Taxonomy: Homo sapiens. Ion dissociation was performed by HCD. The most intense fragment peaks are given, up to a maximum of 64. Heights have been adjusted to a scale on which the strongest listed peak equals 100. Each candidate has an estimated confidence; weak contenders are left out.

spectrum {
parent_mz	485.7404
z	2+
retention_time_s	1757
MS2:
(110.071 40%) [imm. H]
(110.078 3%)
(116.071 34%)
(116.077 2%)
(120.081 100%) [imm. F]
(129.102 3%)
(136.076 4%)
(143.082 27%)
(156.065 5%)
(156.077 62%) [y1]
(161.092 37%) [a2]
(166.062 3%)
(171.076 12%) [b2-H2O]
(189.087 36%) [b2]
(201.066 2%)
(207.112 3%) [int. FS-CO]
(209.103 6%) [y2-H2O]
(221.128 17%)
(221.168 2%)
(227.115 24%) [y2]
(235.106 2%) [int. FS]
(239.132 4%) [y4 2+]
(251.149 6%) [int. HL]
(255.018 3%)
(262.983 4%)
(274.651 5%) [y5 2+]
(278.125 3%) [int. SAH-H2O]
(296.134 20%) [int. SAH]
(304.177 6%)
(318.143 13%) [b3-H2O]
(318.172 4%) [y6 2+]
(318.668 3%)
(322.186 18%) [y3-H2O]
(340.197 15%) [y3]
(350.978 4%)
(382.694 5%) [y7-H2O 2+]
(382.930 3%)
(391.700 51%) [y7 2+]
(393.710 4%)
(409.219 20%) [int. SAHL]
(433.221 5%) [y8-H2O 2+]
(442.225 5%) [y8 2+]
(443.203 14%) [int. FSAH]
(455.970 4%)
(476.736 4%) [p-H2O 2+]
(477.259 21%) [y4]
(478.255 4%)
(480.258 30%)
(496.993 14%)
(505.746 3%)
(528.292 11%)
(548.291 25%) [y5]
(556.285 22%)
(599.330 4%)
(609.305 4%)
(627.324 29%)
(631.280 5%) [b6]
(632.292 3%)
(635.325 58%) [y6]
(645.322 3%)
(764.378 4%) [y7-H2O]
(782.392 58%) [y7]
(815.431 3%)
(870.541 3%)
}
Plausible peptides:
1. STFSAHLAH 0.99
Mods: none | Chemical formula: C43H63N13O13 | Calculated mass: 969.4668 Da | Share of listed intensity explained: 72% | Bonds covered: 8 of 8 | Measured neutral mass: 969.466 Da | Residues whose order the peaks leave open: none